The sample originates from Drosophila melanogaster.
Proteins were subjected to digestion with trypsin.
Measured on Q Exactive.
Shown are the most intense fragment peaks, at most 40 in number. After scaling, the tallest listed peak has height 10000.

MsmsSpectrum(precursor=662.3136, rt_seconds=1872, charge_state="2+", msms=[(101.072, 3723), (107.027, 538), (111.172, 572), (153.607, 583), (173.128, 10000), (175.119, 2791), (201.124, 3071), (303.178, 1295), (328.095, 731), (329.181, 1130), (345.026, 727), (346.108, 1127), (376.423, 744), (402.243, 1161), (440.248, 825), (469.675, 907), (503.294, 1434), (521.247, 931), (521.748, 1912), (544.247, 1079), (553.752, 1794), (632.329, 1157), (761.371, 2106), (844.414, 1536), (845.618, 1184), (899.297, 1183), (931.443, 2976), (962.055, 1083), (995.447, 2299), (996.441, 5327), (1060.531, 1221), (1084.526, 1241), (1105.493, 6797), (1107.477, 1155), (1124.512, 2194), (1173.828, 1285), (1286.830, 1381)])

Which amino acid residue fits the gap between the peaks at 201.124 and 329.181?
A gap of 128.057 fits glutamine (Q), residue mass 128.059.

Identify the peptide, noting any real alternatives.
TVQSM(+15.99)EETVQR
Chance of being right: 99%
Close rivals: none close

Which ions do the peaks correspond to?
101.072 immonium Q, 173.128 a2, 175.119 y1, 201.124 b2, 303.178 y2, 329.181 b3, 402.243 y3, 503.294 y4, 632.329 y5, 761.371 y6, 844.414 y7-CH4SO, 931.443 y8-CH4SO, 995.447 y8, 1105.493 y9-H2O

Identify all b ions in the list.
b2 and b3.

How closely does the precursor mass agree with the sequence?
A theoretical m/z of 662.3141 puts the error at -0.7 ppm.

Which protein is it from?
Dynein axonemal heavy chain 2 (kl-2, Q5LJP0), residues 486 to 496; number of other genes with the same peptide: 1.

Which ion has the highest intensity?
The peak at m/z 173.128 is assigned to a2, which represents the first 2 residues (TV), charge 1+, minus CO.